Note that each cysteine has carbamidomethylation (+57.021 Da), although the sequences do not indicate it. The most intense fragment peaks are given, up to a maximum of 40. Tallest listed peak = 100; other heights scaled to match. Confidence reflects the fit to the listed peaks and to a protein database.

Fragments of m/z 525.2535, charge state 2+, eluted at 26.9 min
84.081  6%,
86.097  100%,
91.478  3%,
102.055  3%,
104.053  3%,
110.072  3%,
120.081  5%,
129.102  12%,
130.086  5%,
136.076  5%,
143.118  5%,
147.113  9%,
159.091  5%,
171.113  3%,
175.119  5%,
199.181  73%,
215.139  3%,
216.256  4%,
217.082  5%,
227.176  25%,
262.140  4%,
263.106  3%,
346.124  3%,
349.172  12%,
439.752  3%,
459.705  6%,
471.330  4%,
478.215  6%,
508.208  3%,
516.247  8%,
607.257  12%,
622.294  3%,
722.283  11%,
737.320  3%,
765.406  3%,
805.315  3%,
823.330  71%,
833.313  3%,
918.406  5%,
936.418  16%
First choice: ILTDEESDK - confident
Mods: none; Formula: C43H72N10O20; Calculated monoisotopic mass: 1048.4924 Da; Error: +0.0 ppm; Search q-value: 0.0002; Precursor neutral mass: 1048.492 Da
Fragment assignments:
ion	m/z
y(1)	147.113
y(2)	262.140
y(3)	349.172
y(4)	478.215
y(5)	607.257
y(6)	722.283
y(7)	823.330
y(8)	936.418
b(2)	227.176
y(1)-18	129.102
y(1)-17	130.086
y(7)-18	805.315
y(8)-18	918.406
y(8)-18^2+	459.705
a(2)	199.181
prec-18^2+	516.247
internal-LT	215.139
internal-TD	217.082
internal-TDE	346.124
K-17 immonium	84.081
L/I immonium	86.097
E immonium	102.055

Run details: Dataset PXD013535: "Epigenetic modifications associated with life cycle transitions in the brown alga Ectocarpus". Source species: Ectocarpus siliculosus. The sample: strain: Ec32; material: histones from isolated nuclei; extract: acid-extracted histones, SDS-PAGE gel band, protease digest. Protein digestion was performed with trypsin. The instrument was Q Exactive HF-X, and the fragmentation method was HCD.